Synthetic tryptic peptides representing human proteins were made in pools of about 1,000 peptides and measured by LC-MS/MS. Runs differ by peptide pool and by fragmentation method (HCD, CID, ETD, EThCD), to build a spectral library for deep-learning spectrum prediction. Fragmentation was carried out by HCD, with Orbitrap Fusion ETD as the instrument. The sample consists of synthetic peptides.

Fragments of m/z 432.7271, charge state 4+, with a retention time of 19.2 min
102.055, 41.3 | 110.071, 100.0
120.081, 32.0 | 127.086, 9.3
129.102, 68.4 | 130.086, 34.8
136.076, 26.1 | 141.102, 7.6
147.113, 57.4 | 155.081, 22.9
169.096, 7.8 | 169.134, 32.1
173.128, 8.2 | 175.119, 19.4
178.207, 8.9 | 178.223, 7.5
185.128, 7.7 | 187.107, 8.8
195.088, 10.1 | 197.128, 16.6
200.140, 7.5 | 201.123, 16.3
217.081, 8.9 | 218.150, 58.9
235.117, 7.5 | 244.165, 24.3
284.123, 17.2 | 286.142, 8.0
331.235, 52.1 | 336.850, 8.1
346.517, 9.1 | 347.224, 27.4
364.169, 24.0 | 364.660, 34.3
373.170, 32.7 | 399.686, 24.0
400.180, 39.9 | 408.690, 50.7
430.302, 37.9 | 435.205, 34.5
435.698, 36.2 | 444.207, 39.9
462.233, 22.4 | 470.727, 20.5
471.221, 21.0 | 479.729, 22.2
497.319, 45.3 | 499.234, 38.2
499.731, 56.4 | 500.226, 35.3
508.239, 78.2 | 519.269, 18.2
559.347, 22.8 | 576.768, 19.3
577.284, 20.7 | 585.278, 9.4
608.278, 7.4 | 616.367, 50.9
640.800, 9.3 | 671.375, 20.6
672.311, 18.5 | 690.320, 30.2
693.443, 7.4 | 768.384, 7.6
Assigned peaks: 147.113 y1 +K | 218.150 y2 +A | 331.235 y3 +L | 430.302 y4 +V | 559.347 y5 +E | 616.367 y6 +G | 608.278 b6 | 373.170 b7^2 +H | 408.690 b8^2 +A | 444.207 b9^2 +A | 479.729 b10^2 +A | 508.239 b11^2 +G | 585.278 b13^2 +PG | 129.102 y1-H2O | 130.086 y1-NH3 | 200.140 y2-H2O | 201.123 y2-NH3 | 364.169 b7-H2O^2 | 364.660 b7-NH3^2 | 399.686 b8-H2O^2 | 400.180 b8-NH3^2 | 435.205 b9-H2O^2 | 435.698 b9-NH3^2 | 470.727 b10-H2O^2 | 471.221 b10-NH3^2 | 499.234 b11-H2O^2 | 499.731 b11-NH3^2 | 576.768 b13-NH3^2 | 640.800 b14-H2O^2 | 690.320 b15-H2O^2 | 127.086 internal-GP-CO | 155.081 internal-GP | 185.128 internal-LA | 284.123 internal-PGE | 286.142 internal-GEV | 102.055 imm E | 110.071 imm H | 500.226 b11-NH3^2+i
Best hit: QAHEAAHAAAGPGEVLAK (confidence 0.99)
Mods: none; Monoisotopic mass: 1726.8751 Da; Mass error: +2.4 ppm; Bonds covered: 12 of 17; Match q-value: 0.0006; Measured neutral mass: 1726.879 Da